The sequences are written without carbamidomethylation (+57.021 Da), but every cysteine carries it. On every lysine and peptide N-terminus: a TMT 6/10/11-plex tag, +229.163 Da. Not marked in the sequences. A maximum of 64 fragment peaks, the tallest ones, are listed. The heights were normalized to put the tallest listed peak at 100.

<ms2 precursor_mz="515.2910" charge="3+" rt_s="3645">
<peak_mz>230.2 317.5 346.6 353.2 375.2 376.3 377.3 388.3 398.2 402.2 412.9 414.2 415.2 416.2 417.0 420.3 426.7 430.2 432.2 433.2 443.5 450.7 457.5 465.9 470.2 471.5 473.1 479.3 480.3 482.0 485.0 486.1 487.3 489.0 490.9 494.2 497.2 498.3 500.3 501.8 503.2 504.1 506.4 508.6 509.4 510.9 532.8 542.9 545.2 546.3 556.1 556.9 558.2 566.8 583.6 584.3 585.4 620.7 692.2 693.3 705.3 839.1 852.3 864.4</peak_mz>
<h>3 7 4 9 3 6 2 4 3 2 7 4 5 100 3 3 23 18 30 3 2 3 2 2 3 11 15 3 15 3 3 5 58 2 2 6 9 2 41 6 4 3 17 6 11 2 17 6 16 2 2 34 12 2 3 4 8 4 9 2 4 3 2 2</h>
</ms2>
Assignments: [(375.2, "y3"), (432.2, "y4"), (545.2, "y5"), (692.2, "y6"), (420.3, "y7^2+"), (532.8, "y10^2+"), (480.3, "b2"), (705.3, "b5"), (353.2, "b5^2+"), (852.3, "b6"), (426.7, "b6^2+"), (500.3, "b7^2+"), (556.9, "b8^2+"), (509.4, "prec-18^3+"), (433.2, "y4 isotope"), (546.3, "y5 isotope"), (693.3, "y6 isotope")]
Candidate: HLPGAFFLGAER (very high)
Calculated monoisotopic mass: 1542.8510 Da
Precursor error: +0.1 ppm
Intensity explained: 37%
Backbone bonds with an ion: 6 of 11
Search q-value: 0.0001
Source protein: Zinc finger CCHC domain-containing protein 3 (Zcchc3, Q8BPK2)
Location: 309-320
Organism: Mus musculus
Order not shown by the fragments: H1-L2, P3-A5, A10-R12

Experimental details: Organism of origin: Mus musculus. The proteins were cleaved with trypsin. Acquired with CID fragmentation. Fragment tolerance: 0.5 m/z.